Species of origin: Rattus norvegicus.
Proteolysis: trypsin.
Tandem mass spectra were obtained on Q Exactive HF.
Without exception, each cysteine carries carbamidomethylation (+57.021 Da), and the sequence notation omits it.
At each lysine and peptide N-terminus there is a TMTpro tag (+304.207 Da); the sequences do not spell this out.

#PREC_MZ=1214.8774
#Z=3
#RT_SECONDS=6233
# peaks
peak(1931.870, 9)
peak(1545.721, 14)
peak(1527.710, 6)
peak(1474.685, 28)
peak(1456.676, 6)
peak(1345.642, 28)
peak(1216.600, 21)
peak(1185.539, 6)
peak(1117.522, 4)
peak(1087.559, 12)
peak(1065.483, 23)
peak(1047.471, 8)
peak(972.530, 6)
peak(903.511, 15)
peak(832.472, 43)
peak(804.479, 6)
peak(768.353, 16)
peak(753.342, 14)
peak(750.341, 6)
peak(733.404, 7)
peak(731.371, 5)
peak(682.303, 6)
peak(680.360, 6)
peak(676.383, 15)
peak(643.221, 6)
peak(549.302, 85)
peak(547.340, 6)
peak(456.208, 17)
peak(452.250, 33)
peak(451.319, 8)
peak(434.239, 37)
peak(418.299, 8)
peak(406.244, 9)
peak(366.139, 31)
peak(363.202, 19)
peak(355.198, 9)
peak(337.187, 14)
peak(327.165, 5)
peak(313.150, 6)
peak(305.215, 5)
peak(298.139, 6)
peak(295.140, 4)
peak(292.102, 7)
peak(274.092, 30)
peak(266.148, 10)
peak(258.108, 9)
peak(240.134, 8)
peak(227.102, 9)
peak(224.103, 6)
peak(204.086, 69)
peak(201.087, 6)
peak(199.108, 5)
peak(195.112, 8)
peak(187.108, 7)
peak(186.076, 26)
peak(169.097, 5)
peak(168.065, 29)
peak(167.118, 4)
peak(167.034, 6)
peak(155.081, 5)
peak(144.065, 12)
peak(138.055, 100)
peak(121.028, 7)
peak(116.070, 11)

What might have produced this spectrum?
  LEEGVAS[Phospho]DEEEAEGAEPGSAPTQEPEAPPPAAP: near certain

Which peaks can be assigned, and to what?
116.07 y1
169.10 y2-H2O
187.11 y2
240.13 y3-H2O
258.11 internal AEG
266.15 internal APP
298.14 internal AEP
305.22 intact tag
313.15 internal PGSA
327.17 internal PTQ
337.19 y4-H2O
355.20 y4
363.20 internal APPP
418.30 b1
434.24 internal PPPAA
452.25 y5
456.21 internal PTQE
547.34 b2
549.30 y6
676.38 b3
682.30 internal PTQEPE
731.37 y8-H2O
733.40 b4
804.48 a5
832.47 b5
903.51 b6
972.53 b7-H3PO4
1087.56 b8-H3PO4
1185.54 b8
1216.60 b9-H3PO4
1345.64 b10-H3PO4
1474.69 b11-H3PO4
1545.72 b12-H3PO4
1931.87 b16-H3PO4

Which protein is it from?
Myosin heavy chain 14 (Myh14, A0A8I6A9A3), residues 2008 to 2040.